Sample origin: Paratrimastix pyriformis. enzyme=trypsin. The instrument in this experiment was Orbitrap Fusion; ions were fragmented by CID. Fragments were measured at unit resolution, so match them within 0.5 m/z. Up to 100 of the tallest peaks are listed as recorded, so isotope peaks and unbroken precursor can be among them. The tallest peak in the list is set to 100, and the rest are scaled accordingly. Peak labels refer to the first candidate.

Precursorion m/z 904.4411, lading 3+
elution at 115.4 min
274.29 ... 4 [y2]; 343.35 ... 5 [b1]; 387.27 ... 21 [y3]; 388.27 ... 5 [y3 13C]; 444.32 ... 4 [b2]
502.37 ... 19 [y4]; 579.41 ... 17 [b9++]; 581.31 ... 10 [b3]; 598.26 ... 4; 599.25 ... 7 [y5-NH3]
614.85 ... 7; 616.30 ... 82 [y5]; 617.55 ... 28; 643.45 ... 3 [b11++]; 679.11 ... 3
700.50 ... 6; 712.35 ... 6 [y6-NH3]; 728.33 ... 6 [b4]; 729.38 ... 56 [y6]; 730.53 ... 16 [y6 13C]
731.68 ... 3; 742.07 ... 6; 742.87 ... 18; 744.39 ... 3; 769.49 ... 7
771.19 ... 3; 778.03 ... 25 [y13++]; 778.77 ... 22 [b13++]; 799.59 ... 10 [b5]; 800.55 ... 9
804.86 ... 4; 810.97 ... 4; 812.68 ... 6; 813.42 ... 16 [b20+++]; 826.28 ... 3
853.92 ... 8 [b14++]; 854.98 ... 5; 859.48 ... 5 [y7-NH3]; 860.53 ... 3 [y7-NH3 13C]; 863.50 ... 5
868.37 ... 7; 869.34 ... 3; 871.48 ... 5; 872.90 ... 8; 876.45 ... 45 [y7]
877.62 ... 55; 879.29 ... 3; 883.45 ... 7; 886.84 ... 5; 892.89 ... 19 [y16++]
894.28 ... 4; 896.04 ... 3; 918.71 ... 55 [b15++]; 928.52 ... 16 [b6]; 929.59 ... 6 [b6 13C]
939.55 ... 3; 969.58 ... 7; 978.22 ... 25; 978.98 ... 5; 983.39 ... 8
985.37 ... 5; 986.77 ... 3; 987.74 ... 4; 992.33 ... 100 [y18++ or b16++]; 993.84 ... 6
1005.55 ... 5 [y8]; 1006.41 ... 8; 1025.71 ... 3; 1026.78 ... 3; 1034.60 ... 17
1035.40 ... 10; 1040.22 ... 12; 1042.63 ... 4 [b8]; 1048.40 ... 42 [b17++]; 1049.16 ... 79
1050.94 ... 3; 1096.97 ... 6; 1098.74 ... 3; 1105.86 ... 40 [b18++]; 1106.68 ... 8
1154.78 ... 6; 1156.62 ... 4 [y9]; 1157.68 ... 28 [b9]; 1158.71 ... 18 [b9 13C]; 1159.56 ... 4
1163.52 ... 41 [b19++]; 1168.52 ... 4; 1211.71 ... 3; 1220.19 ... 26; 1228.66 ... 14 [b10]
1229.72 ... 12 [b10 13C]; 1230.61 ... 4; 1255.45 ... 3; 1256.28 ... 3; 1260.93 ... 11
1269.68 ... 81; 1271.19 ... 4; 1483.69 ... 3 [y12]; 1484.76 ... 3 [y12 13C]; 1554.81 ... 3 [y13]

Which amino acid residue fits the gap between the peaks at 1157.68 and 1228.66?
Observed 70.98, residue mass 71.04, matched to alanine (A).

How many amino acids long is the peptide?
22 residues long.

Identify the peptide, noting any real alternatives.
(tmt)-LTHFAEGGDAGNRC(triox)EFINDLVR
Match confidence: high

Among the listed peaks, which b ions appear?
b1, b2, b3, b4, b5, b6, b8, b9, b10, b11, b13, b14, b15, b17, b18, b19 and b20.

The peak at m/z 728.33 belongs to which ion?
What appears at m/z 728.33 is b4, namely the first 4 residues (LTHF), charge 1+.

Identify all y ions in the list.
y2, y3, y4, y5, y6, y7, y8, y9, y12, y13 and y16.

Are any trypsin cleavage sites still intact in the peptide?
1; cleavage was missed after R13.